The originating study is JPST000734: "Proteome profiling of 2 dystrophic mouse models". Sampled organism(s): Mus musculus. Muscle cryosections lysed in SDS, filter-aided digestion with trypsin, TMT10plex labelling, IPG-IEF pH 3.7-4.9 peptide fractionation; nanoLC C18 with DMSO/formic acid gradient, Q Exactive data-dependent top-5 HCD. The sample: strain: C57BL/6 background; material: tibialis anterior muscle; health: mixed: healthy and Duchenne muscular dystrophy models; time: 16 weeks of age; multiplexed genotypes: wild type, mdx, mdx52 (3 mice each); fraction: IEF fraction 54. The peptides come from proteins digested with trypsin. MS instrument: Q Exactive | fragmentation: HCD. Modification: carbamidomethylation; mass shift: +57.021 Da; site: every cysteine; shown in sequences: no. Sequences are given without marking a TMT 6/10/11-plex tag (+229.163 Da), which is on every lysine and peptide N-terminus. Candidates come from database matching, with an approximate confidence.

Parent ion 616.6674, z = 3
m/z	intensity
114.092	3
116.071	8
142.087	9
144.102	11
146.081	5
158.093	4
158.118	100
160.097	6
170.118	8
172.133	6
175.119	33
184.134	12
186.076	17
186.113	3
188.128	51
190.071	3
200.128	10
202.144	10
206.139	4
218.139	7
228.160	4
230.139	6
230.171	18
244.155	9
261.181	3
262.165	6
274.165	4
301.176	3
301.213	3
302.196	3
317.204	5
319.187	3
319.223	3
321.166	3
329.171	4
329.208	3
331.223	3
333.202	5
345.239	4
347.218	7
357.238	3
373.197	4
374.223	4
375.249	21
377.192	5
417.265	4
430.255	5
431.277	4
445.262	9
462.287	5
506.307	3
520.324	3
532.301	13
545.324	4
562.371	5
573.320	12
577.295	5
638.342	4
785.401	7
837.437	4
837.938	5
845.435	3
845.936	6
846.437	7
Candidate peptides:
#1 SGAQPDKESTVDR [0.99]
Modifications: only the fixed ones | Calculated monoisotopic mass: 1846.9790 Da | Explained intensity: 24% | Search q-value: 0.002 | Protein match: E3 ubiquitin-protein ligase RBBP6 (Rbbp6, P97868) | Location: 1422-1434 | Neutral mass: 1846.980 Da
Peak labels:
175.119: y1
577.295: y5
532.301: y7^2
638.342: y9^2
317.204: b1
374.223: b2
445.262: b3
573.320: b4
785.401: b6
837.437: b12^2
158.093: y1-NH3
417.265: a3
545.324: a4
230.171: whole tag
837.938: b12^2 isotope